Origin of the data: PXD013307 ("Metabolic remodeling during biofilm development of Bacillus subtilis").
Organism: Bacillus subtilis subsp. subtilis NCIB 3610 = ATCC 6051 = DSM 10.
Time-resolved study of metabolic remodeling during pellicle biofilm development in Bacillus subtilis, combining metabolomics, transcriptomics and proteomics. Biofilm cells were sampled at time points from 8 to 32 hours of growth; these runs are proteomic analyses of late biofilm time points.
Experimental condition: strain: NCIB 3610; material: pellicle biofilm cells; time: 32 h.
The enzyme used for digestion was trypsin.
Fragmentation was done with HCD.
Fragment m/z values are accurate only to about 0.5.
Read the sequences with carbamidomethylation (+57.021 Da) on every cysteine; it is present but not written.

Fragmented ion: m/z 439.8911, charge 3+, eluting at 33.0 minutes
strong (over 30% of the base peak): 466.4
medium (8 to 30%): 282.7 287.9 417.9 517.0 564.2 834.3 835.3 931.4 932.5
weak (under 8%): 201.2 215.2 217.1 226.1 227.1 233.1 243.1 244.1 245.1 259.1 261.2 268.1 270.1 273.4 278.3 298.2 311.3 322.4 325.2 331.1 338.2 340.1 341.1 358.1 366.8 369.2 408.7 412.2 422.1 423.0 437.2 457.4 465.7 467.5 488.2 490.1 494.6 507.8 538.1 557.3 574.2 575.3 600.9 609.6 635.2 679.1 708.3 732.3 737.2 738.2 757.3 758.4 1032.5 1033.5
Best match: VSVTPPYHFDR (confidence 99%)
Formula: C61H88N16O17; Error: +0.1 ppm; Matched intensity: 65%; Cleavages seen: 6 of 10; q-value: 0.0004; Species: Bacillus subtilis; Precursor neutral mass: 1316.651 Da; Residues whose order the peaks leave open: V1-V3, F9-R11
Assigned peaks:
y7++	466.4
y6	834.3
y6++	417.9
y7	931.4
y6 isotope	835.3
y8++	517.0
y7 isotope	932.5
y4++	287.9
y4	574.2
y5	737.2
y3	437.2
b3-H2O	268.1
y8	1032.5
y5 isotope	738.2
y4 isotope	575.3
y8 isotope	1033.5